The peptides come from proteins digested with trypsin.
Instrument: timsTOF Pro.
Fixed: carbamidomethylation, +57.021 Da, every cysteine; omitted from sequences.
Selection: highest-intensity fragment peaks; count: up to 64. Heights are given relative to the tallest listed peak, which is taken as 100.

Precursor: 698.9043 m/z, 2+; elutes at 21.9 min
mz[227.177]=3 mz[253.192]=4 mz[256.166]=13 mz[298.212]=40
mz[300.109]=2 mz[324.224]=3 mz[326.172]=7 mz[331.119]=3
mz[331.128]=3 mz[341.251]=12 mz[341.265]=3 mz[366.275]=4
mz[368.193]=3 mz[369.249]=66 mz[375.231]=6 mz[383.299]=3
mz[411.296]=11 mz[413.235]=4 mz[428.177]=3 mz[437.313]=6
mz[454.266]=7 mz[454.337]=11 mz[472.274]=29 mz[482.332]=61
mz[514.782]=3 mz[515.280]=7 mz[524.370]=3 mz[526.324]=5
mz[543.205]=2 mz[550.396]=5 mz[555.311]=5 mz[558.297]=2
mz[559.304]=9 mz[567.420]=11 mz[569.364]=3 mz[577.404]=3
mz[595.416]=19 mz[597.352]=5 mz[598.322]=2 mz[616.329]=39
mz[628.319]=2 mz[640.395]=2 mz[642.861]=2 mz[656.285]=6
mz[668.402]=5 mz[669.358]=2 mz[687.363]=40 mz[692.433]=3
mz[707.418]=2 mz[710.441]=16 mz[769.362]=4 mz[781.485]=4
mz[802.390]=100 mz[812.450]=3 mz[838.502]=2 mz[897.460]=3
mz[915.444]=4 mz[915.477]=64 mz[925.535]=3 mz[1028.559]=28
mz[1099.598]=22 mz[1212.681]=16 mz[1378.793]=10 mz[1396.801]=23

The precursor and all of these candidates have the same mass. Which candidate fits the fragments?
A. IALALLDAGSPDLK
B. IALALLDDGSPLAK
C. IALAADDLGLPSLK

The answer is IALALLDAGSPDLK, option A. Per candidate, the matched b and y ions number 18 for A, 12 for B and 7 for C.

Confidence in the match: 0.99
Marked peaks: y4 (472.274); y5 (559.304); y6 (616.329); y7 (687.363); y8 (802.390); y9 (915.477); y10 (1028.559); y10^2 (514.782); y11 (1099.598); y12 (1212.681); b3 (298.212); b4 (369.249); b5 (482.332); b6 (595.416); b7 (710.441); b8 (781.485); b9 (838.502); b10 (925.535); y4-H2O (454.266); y6-H2O (598.322); y7-H2O (669.358); y9-H2O (897.460); b6-H2O (577.404); b7-H2O (692.433); a4 (341.251); a5 (454.337); a6 (567.420); precursor (1396.801); int(LL) (227.177); int(ALA) (256.166); int(PDL) (326.172); int(LALL) (411.296)